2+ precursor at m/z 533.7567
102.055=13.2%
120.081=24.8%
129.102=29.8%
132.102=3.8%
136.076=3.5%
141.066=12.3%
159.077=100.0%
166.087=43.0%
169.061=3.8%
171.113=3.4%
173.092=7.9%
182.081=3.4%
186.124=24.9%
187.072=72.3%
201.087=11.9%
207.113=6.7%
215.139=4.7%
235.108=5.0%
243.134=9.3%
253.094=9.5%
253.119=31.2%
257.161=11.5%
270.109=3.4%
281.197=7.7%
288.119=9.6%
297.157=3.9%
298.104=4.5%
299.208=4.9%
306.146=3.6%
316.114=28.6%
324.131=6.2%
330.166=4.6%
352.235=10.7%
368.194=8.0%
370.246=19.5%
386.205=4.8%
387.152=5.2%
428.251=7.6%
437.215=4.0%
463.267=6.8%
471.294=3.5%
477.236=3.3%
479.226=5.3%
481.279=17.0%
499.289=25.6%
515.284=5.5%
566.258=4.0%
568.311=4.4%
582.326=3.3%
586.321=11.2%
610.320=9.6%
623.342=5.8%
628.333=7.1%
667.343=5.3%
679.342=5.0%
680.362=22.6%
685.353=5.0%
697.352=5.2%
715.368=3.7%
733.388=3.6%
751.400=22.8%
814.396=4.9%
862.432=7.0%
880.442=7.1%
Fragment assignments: a2 159.077; b2 187.072; y1 166.087; y2 253.119; b3 316.114; internal GK 186.124; Imm-F 120.081; y7 751.400; y6 680.362; internal AGKL 370.246; Imm-E 102.055; internal AE 201.087; internal AGK 257.161; a3 288.119; internal LE 243.134; internal AE-CO 173.092; internal GKLE 428.251; y8 880.442; y8-H2O 862.432; y5 623.342; b7-H2O 667.343; b4 387.152; b7 685.353; y2-H2O 235.108; b8 814.396; internal GKL 299.208; internal EAGK 386.205; internal LE-CO 215.139; internal LES 330.166; b3-H2O 298.104; b2-H2O 169.061; y7-H2O 733.388; y4-H2O 477.236
Assignment: DAEAGKLESF
Probability correct: 99%
Other contenders: none in contention
Modifications: none
Formula: C46H71N11O18
Calculated mass: 1065.4979 Da
Precursor error: +0.9 ppm
Matched intensity: 69%
Bond coverage: 7 of 9
Taxon: Caenorhabditis elegans
Neutral mass: 1065.499 Da
Peptide ends: one end was not made by the enzyme
Order taken from the database: D1-A2, K6-L7

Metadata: Biological source: Caenorhabditis elegans. Recorded for this sample: strain: syp-4::ha(ie29); gfp::cosa-1(meIs8); genotype: HA-tagged SYP-4, GFP-tagged COSA-1; material: meiotic nuclei from germline; time: young adult (48 hours after L1); medium: peptone-enriched nematode growth medium with E. coli OP50; treatment: bait: anti-HA antibody (SYP-4::HA); extract: anti-HA immunoprecipitation, in-gel digestion. Digested with chymotrypsin.